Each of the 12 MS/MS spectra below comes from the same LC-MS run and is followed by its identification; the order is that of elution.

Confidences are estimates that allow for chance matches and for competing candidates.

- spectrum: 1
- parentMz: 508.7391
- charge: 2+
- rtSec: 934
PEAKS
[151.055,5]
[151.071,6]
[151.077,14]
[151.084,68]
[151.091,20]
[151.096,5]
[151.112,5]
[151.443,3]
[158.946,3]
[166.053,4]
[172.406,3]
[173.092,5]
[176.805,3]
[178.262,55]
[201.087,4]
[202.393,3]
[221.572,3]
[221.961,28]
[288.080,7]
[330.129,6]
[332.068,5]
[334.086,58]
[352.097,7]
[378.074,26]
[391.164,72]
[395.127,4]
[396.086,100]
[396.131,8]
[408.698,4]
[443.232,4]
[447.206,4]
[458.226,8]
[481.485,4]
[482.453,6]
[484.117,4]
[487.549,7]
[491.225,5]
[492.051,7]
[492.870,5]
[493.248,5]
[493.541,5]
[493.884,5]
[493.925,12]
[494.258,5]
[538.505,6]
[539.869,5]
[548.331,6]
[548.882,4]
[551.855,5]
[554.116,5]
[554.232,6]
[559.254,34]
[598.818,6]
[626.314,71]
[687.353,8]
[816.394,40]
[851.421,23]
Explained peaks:
166.05 y1
173.09 a2
201.09 b2
330.13 b3
391.16 y3
408.70 y7^2
458.23 b4
559.25 y5
626.31 b6
687.35 y6
816.39 y7
851.42 b8
Candidates:
- AEEKPAPQM(+15.99) (99%)
Bond coverage: 5 of 8

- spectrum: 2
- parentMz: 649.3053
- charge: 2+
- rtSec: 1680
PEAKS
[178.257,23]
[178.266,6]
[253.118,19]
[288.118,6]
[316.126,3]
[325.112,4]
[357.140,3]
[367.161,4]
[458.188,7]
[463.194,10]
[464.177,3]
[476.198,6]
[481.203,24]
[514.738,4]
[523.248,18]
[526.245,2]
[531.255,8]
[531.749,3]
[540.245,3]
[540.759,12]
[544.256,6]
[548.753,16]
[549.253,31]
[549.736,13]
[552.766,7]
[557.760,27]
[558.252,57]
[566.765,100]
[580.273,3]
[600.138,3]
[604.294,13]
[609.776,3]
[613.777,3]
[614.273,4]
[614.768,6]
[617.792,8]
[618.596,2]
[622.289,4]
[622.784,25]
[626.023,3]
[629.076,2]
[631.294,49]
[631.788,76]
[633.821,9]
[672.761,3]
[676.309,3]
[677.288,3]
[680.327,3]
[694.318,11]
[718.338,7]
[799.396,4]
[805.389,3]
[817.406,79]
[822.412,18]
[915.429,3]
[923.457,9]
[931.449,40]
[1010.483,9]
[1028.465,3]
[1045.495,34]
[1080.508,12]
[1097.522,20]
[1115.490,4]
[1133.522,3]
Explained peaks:
253.12 y2
288.12 b3
316.13 int(NNS)
357.14 b4-18
367.16 y3
458.19 b5-18
463.19 y4-18
464.18 y4-17
476.20 b5
481.20 y4
514.74 b10-17^2
523.25 b10^2
557.76 b11-18^2
558.25 b11-17^2
566.77 b11^2
580.27 y5
604.29 b6
676.31 y6-18
677.29 y6-17
694.32 y6
718.34 b7
799.40 b8-18
805.39 y7-17
817.41 b8
822.41 y7
923.46 y8
931.45 b9
1010.48 y9
1028.47 b10-17
1045.50 b10
1097.52 y10
1115.49 b11-17
Candidates:
- AESSTKNVNNSF (99%)
Bond coverage: 10 of 11

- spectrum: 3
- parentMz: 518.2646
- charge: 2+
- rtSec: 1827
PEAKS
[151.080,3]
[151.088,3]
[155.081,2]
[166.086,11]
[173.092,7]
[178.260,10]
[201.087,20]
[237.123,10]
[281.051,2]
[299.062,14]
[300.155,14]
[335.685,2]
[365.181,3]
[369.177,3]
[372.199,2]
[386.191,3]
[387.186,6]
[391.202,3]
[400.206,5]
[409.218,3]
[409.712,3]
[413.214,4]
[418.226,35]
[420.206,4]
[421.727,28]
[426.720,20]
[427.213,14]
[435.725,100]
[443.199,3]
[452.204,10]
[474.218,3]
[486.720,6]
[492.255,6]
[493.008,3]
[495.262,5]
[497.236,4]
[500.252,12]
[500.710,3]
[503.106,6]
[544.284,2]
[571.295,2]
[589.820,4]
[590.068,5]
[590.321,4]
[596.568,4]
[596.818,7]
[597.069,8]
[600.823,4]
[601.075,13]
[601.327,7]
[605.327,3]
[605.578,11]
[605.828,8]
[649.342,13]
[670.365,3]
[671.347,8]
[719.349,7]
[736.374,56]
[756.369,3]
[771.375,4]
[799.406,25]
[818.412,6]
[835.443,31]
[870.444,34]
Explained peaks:
166.09 y1
173.09 a2
201.09 b2
237.12 y2
300.16 b3
365.18 y3
369.18 b4-18
372.20 int(SQR)
387.19 b4
391.20 b7-18^2
400.21 b7^2
409.22 y7-18^2
409.71 y7-17^2
418.23 y7^2
426.72 b8-18^2
427.21 b8-17^2
435.73 b8^2
497.24 b5-18
649.34 y5
671.35 b6
719.35 y6-17
736.37 y6
799.41 b7
818.41 y7-17
835.44 y7
870.44 b8
Candidates:
- AEVSQRQAF (99%)
Bond coverage: 6 of 8

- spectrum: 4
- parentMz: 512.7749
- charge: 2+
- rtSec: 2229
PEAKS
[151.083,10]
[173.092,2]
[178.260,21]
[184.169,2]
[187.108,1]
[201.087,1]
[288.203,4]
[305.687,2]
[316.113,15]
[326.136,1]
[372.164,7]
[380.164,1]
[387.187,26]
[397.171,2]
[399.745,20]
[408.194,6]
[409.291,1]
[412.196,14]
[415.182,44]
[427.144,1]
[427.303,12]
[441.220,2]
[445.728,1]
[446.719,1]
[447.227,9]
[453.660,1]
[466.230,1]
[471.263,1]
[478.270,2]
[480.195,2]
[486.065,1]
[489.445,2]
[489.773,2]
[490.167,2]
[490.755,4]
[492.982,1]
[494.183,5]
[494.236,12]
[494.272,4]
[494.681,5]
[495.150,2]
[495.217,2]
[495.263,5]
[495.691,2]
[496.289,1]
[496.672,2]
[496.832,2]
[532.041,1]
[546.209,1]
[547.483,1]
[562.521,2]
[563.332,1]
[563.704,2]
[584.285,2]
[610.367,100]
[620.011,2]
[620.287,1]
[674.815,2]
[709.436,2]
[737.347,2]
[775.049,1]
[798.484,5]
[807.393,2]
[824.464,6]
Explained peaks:
173.09 a2
201.09 b2
288.20 y2
305.69 y5^2
316.11 b3
387.19 a4
397.17 b4-18
415.18 b4
447.23 b8^2
496.29 y4-17
610.37 y5
709.44 y6
737.35 b7
824.46 y7
Candidates:
- AEDVPPQRL (99%)
Bond coverage: 5 of 8

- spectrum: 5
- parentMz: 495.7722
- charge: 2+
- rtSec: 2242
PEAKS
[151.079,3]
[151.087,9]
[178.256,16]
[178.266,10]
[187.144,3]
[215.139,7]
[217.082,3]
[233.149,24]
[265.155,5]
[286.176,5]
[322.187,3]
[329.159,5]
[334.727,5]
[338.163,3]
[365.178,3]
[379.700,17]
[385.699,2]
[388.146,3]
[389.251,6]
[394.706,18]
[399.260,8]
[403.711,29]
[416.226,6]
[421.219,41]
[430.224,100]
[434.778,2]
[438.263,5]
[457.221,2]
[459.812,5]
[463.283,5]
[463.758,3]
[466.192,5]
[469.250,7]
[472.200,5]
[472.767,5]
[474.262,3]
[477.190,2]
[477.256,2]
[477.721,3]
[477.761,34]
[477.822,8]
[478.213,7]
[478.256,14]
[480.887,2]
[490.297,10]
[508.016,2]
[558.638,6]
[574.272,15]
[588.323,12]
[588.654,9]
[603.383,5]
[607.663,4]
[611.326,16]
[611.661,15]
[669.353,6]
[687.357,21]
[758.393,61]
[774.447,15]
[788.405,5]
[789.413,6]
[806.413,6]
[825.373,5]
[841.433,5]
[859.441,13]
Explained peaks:
215.14 y2-18
233.15 y2
286.18 y3-18
322.19 b3
379.70 b7^2
394.71 y7-18^2
399.26 y4-18
403.71 y7^2
421.22 b8-18^2
430.22 b8^2
574.27 b5
669.35 y6
687.36 b6
758.39 b7
788.41 y7-18
806.41 y7
841.43 b8-18
859.44 b8
Candidates:
- ALHDHLATI (99%)
Bond coverage: 6 of 8
Further peaks fit a co-eluting peptide: SEGNITTRI/2 at m/z 495.76, with b2 217.08, b4 388.15, y3 389.25, y4 490.30, y5 603.38, y7 774.45

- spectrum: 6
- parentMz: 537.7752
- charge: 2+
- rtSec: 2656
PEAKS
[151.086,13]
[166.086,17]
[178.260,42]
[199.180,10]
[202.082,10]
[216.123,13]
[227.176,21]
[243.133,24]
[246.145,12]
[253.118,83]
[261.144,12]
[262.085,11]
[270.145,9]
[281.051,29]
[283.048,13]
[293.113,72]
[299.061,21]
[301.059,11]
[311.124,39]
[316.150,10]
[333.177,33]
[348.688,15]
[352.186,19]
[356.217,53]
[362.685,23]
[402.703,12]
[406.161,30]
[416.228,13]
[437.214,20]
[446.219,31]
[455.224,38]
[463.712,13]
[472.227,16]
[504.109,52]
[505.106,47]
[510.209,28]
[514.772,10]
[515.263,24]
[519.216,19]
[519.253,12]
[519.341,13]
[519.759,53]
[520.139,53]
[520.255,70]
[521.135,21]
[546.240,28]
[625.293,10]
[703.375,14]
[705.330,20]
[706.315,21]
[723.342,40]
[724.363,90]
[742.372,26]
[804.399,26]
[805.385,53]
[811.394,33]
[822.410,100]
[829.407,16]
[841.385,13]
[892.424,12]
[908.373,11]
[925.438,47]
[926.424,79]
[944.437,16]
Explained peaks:
246.15 y2
316.15 y3-17
333.18 y3
352.19 y6^2
362.69 b6-18^2
463.71 b8-17^2
472.23 b8^2
625.29 b5-18
703.38 y6
724.36 b6-18
742.37 b6
811.39 b7-18
829.41 b7
925.44 b8-18
926.42 b8-17
Candidates:
- EEIRDVSNL (99%)
Bond coverage: 4 of 8

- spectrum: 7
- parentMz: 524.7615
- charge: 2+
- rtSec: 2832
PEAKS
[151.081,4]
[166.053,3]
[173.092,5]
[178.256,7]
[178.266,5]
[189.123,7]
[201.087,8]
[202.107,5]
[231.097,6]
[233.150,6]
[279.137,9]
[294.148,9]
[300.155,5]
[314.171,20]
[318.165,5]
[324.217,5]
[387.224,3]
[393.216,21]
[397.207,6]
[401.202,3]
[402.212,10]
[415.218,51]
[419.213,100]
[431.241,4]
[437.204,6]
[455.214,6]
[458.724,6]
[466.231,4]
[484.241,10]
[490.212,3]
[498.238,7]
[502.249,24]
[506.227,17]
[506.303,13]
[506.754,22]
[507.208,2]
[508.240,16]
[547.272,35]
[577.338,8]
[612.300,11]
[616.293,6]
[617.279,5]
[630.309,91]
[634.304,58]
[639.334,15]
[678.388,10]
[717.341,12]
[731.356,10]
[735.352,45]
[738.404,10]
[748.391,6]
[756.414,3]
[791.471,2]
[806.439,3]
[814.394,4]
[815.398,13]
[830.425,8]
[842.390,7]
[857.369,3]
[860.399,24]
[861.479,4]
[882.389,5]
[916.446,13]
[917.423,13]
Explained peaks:
173.09 a2
189.12 y2
201.09 b2
231.10 int(TE)
300.16 y3-18
314.17 b3
318.17 y3
387.22 a4
397.21 b4-18
401.20 y4-18
415.22 b4
419.21 y4
484.24 b5-18
502.25 b5
547.27 y5
612.30 b6-18
616.29 y6-18
617.28 y6-17
630.31 b6
634.30 y6
717.34 y7-18
731.36 b7
735.35 y7
830.43 y8-18
842.39 b8-18
860.40 b8
917.42 b9
Candidates:
- AEITSQTEGL (99%)
Bond coverage: 8 of 9
Further peaks fit a co-eluting peptide: EEITAIVKM(+15.99)/2 at m/z 525.28, with y1 166.05, y2 294.15, y3 393.22, y4 506.30, y5 577.34, y6 678.39, b7 756.41, y7 791.47

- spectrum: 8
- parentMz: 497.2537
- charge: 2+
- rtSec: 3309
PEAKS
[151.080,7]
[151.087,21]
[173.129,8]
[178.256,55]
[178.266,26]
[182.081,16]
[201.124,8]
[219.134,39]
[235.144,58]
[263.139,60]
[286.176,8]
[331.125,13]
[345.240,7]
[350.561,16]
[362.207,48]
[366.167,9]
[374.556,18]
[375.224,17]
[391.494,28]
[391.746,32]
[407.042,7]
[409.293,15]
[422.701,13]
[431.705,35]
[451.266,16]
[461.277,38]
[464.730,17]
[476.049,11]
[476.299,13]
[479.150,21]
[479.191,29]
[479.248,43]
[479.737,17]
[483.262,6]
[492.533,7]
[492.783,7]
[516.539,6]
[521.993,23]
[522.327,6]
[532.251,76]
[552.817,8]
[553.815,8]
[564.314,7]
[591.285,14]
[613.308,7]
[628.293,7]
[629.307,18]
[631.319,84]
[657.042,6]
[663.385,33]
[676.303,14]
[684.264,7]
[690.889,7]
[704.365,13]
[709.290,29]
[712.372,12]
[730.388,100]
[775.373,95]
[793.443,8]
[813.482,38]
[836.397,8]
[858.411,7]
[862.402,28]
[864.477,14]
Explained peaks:
201.12 y2-18
219.13 y2
422.70 b8-18^2
431.71 b8^2
676.30 b6
775.37 b7
862.40 b8
Candidates:
- AERFGDVSL (85%)
- none of these (15%)
Bond coverage: 3 of 8
Further peaks fit a co-eluting peptide: VYVVGTAHF/2 at m/z 496.76, with b2 263.14, b3 362.21, b4 461.28, y5 532.25, y6 631.32, y7 730.39

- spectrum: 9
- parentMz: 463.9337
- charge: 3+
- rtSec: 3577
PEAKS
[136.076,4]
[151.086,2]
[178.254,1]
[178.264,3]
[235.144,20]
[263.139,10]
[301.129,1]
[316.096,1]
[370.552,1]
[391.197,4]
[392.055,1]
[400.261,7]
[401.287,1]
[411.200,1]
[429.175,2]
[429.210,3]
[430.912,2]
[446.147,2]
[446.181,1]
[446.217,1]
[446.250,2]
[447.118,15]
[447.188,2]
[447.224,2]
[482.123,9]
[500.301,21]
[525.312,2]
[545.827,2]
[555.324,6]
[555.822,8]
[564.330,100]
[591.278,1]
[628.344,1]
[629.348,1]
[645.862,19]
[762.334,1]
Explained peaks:
136.08 Y immonium
235.14 a2
263.14 b2
391.20 b3
400.26 y6^2
401.29 y3
430.91 y10^3
500.30 y8^2
555.32 y9-18^2
555.82 y9-17^2
564.33 y9^2
591.28 b5
645.86 y10^2
Candidates:
- VYQAELRELRL (99%)
Bond coverage: 5 of 10

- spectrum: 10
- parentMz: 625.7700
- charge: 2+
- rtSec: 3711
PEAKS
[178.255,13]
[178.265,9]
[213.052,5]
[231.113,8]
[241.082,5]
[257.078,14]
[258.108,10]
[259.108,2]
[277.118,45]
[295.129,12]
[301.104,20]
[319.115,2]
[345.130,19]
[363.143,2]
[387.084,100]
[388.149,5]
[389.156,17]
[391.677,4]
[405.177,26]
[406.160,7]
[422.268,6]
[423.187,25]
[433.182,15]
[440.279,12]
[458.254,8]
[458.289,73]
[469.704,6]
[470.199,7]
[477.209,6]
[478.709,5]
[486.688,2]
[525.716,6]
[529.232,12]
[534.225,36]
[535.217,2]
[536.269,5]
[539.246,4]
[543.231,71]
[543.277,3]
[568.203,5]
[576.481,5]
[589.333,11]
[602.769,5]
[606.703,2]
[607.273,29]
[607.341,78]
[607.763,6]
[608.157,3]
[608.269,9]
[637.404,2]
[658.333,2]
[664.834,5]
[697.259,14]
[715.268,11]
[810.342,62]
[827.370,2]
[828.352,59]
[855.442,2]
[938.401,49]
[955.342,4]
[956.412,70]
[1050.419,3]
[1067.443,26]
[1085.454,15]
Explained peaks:
241.08 b2-18
258.11 int(QE)
277.12 y2-18
295.13 y2
405.18 y3-18
406.16 y3-17
423.19 y3
469.70 b8-18^2
470.20 b8-17^2
478.71 b8^2
534.23 b9-18^2
536.27 y4
543.23 b9^2
568.20 b5
697.26 b6-18
715.27 b6
810.34 b7-18
828.35 b7
938.40 b8-18
956.41 b8
1067.44 b9-18
1085.45 b9
Candidates:
- EEGHDFIQEF (99%)
Bond coverage: 5 of 9

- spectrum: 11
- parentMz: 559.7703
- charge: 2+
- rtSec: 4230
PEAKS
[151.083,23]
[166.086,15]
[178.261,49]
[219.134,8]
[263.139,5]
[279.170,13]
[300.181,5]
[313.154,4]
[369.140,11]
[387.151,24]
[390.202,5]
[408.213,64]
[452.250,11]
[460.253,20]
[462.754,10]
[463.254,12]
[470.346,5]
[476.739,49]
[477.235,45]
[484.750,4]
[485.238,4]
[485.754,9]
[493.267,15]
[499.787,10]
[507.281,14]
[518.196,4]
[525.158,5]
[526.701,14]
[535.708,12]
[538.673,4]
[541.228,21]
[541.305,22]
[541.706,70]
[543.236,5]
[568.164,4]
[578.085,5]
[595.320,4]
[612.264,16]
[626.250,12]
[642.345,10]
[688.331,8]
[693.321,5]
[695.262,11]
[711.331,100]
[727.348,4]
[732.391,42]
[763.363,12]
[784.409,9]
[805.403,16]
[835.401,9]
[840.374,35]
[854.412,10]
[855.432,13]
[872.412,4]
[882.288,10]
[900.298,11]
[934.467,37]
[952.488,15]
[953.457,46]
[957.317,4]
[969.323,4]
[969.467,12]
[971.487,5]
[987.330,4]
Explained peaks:
166.09 y1
279.17 y2
369.14 b3-18
387.15 b3
390.20 y3-18
408.21 y3
507.28 y4
612.26 b5
693.32 b6-18
711.33 b6
732.39 y6
840.37 b7
953.46 b8
971.49 y8-18
Candidates:
- EEQPQVELF (99%)
Bond coverage: 5 of 8

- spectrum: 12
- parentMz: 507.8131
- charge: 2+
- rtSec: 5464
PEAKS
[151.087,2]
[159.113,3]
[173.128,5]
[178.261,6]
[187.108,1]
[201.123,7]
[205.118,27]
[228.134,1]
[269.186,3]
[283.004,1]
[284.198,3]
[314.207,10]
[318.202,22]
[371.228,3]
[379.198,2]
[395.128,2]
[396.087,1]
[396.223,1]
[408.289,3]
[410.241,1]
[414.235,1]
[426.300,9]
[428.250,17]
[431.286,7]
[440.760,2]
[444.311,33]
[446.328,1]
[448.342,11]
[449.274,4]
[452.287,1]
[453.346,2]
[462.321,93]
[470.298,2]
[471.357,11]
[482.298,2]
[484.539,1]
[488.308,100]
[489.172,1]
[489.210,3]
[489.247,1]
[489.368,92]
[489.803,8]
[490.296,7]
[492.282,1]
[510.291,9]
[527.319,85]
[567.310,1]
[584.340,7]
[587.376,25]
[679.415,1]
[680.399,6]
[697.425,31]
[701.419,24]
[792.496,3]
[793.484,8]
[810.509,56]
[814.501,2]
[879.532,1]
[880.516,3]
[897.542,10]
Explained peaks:
173.13 a2
187.11 y2-18
201.12 b2
205.12 y2
228.13 int(IN)
284.20 int(GLI)
314.21 b3
318.20 y3
371.23 int(GLIS)
410.24 b4-18
428.25 b4
431.29 y4
470.30 y5-18
488.31 y5
510.29 b5-17
527.32 b5
567.31 b6-17
584.34 b6
587.38 y6
679.42 b7-18
680.40 b7-17
697.43 b7
701.42 y7
792.50 b8-18
793.48 b8-17
810.51 b8
814.50 y8
879.53 b9-18
880.52 b9-17
897.54 b9
Candidates:
- SLINVGLISV (99%)
Bond coverage: 8 of 9

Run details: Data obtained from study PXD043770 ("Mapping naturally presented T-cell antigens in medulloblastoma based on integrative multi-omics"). This one is from Homo sapiens. The spectra come from peptides that were not subjected to protease digestion. Mass spectrometer Orbitrap Fusion Lumos, fragmentation CID.